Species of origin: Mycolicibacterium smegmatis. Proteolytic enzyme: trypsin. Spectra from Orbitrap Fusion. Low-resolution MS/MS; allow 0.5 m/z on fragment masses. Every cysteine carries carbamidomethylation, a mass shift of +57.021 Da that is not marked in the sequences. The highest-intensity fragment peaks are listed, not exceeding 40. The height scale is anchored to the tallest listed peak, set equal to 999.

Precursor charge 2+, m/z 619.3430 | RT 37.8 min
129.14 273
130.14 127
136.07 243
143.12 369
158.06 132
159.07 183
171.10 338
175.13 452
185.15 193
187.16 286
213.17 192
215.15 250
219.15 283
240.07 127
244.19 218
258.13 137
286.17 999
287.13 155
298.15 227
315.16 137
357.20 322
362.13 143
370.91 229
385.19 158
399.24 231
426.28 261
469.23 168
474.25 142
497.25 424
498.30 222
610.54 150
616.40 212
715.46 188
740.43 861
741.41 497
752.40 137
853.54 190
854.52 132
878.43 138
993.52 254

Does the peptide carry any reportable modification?
No modifications to list.

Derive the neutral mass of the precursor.
In daltons, 1236.671, from (m/z − 1.00728) × 2.

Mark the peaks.
244.19: y2 +PK, 315.16: y3 +A, 740.43: y7, 370.91: y7 2+, 853.54: y8 +L, 171.10: b2 +VA, 286.17: b3 +D, 385.19: b4 +V, 498.30: b5 +L, 129.14: y1-H2O, 298.15: y3-NH3, 426.28: y4-NH3, 143.12: a2, 258.13: a3, 357.20: a4, 610.54: precursor-H2O 2+, 741.41: y7 isotope, 854.52: y8 isotope

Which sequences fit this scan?
VADVLPAEQAPK
Match probability: 99%
Could also be: none in contention

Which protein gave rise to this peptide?
Zinc-binding alcohol dehydrogenase (MSMEG_4064, A0QZL1), residues 303 to 314; it is shared, with other genes numbering 1.

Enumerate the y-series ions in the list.
y2, y3, y7 and y8.

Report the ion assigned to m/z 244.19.
The signal at m/z 244.19 corresponds to y2, namely the last 2 residues (PK), charge 1+.

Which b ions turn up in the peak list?
b2, b3, b4 and b5.